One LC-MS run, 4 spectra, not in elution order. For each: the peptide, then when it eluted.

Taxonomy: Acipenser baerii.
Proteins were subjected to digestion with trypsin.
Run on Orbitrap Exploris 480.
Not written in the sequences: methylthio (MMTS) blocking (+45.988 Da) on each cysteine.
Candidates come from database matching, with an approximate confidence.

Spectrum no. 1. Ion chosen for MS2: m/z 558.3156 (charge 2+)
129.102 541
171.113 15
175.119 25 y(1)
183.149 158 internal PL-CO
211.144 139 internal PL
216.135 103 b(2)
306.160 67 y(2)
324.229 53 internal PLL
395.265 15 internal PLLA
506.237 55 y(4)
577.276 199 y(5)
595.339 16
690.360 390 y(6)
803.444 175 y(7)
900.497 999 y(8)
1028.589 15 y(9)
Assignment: SKPLLAAEMR (confidence 0.99)
Recorded at 23.4 min

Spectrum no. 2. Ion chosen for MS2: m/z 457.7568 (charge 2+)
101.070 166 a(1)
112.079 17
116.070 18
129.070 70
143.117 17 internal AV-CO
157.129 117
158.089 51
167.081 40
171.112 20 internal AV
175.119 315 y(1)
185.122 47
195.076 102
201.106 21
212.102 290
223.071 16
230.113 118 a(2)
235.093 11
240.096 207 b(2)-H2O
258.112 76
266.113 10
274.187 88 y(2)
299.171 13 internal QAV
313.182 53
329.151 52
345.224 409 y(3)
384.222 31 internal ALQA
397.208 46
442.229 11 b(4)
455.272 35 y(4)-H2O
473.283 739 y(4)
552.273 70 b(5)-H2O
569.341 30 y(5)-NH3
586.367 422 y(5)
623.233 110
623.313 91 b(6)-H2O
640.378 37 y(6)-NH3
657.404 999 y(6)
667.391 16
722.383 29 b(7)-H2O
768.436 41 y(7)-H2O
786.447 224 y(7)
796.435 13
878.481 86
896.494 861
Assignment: QEALQAVR (confidence 0.99)
Recorded at 41.2 min

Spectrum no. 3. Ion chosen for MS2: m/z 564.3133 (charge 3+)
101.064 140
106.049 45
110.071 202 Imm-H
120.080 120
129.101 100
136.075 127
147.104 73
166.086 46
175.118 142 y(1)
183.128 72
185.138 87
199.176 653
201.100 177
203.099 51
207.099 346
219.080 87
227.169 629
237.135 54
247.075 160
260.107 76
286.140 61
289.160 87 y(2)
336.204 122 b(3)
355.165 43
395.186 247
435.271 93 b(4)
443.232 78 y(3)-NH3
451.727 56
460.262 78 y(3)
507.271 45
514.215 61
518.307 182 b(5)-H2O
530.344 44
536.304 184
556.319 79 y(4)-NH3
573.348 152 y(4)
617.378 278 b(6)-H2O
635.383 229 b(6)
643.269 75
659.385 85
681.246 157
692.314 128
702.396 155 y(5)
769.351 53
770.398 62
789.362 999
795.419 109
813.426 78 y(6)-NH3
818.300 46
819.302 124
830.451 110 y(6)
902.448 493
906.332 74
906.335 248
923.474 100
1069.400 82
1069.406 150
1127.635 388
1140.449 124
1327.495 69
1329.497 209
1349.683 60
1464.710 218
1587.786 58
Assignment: VVHVTVPEQELK[+43.0058]NR (confidence 0.90)
Recorded at 30.8 min

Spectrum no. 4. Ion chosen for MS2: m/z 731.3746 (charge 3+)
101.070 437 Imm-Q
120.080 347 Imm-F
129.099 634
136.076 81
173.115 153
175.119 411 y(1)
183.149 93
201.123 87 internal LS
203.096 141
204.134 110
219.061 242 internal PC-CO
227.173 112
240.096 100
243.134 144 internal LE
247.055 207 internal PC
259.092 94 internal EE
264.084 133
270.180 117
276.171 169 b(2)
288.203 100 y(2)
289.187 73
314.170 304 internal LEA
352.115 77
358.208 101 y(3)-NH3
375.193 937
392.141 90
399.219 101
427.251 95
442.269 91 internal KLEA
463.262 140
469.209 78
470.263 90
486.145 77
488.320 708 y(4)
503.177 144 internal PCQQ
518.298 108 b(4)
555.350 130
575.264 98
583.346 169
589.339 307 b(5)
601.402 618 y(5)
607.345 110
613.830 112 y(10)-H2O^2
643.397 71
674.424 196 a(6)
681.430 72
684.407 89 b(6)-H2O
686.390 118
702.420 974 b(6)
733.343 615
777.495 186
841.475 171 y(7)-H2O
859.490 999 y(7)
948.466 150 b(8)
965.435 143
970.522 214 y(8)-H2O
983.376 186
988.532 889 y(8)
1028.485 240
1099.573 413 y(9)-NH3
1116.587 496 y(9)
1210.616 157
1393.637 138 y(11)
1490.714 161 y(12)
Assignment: FKLEALPCQQEEELLSLR (confidence 0.99)
Recorded at 79.2 min